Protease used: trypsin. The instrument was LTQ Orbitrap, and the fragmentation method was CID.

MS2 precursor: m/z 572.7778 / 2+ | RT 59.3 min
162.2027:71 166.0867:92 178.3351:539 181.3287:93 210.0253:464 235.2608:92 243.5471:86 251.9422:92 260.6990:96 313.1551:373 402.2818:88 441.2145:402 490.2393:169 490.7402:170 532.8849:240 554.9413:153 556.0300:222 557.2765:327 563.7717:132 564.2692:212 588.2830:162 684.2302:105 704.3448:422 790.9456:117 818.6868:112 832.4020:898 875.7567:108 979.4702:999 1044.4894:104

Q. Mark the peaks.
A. y1 +F at 166.09, y2 +F at 313.16, y3 +Q at 441.21, y4 +F at 588.28, b5 at 557.28, b6 +F at 704.34, b7 +Q at 832.40, b8 +F at 979.47, prec-H2O++ at 563.77, prec-NH3++ at 564.27

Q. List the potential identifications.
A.
1. MPSQLFQFF - high, 98%

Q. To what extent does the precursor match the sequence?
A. m/z calculated: 572.7784. Resulting error: -1.1 ppm.

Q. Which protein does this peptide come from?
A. Glutaryl-CoA dehydrogenase (EIH03_05725, A0AB37XU80), residues 84 to 92 (other genes whose proteins hold it: 12).

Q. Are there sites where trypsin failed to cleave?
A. No site was missed.